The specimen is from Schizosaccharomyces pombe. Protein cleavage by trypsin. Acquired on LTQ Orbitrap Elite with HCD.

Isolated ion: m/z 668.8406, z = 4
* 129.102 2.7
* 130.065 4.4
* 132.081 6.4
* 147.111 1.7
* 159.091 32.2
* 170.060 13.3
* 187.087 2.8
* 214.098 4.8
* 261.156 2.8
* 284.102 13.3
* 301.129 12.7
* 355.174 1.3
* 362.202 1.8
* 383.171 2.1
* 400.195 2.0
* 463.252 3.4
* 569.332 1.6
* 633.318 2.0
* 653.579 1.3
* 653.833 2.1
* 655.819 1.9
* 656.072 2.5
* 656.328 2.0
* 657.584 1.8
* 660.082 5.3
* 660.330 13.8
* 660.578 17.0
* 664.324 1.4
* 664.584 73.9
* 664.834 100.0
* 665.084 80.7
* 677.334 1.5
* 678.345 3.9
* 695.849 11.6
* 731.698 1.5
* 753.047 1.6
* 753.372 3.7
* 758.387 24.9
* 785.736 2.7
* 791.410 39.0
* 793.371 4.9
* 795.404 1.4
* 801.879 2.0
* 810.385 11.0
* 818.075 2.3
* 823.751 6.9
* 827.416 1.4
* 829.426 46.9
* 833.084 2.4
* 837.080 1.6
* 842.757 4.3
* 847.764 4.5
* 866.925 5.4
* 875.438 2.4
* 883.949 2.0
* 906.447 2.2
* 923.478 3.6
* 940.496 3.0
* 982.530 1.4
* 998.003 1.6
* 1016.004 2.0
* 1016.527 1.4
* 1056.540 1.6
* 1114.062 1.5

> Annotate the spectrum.
147.111 y1, 261.156 y2, 362.202 y3, 463.252 y4, 678.345 y6, 793.371 y7, 906.447 y8, 695.849 y12++, 753.372 y13++, 810.385 y14++, 866.925 y15++, 923.478 y16++, 677.334 y18+++, 758.387 y20+++, 791.410 y21+++, 829.426 y22+++, 301.129 b2, 400.195 b3, 827.416 b7, 940.496 b8, 883.949 b15++, 998.003 b17++, 842.757 b22+++, 129.102 y1-H2O, 660.330 y6-H2O, 801.879 y14-NH3++, 284.102 b2-NH3, 383.171 b3-NH3, 633.318 b11-NH3++, 875.438 b15-NH3++, 664.324 parent-H2O++++, 664.584 parent-NH3++++, 159.091 imm. W, 664.834 parent-NH3++++ 13C, 665.084 parent-NH3++++ 13C2

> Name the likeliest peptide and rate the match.
WNVSRPSLLNDNRDVLDNTTTNK
Conf.: secure
Runners-up: -

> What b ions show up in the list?
b2, b3, b7, b8, b15, b17 and b22.

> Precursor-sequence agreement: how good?
Computed m/z 668.8401, giving +0.7 ppm error.

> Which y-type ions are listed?
y1, y2, y3, y4, y6, y7, y8, y12, y13, y14, y15, y16, y18, y20, y21 and y22.

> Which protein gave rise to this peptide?
Pre-mRNA-splicing factor spp42 (spp42, O14187), residues 1661 to 1683.